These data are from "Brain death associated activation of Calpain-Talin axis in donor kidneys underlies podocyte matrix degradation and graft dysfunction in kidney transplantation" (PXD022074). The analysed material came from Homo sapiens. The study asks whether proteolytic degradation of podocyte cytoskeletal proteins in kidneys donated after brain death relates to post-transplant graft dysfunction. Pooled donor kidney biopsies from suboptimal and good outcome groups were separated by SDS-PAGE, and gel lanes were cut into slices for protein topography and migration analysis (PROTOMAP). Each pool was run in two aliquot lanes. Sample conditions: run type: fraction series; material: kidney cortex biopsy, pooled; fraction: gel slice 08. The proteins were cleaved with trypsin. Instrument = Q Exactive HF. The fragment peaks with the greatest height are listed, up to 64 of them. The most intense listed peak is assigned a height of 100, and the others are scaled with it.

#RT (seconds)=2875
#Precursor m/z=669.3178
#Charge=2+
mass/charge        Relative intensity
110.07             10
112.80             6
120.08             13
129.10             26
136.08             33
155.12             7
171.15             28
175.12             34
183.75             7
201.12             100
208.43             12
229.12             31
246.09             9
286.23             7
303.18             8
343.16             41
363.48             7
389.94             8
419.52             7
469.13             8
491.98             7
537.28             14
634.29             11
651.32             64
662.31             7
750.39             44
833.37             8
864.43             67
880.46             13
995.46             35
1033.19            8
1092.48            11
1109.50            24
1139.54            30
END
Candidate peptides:
1. DLNMNVNSFQR 99%
Molecular formula: C55H88N18O19S; Calculated monoisotopic mass: 1336.6194 Da; Precursor error: +1.2 ppm; Bonds covered: 8 of 10; Species: Homo sapiens; Residues the ladder does not order: D1-L2, S8-F9
Annotation: 120.08 imm. F | 175.12 y1 | 201.12 a2 | 229.12 b2 | 246.09 NM internal | 303.18 y2 | 343.16 b3 | 537.28 y4 | 634.29 y5-NH3 | 651.32 y5 | 750.39 y6 | 864.43 y7 | 1092.48 y9-NH3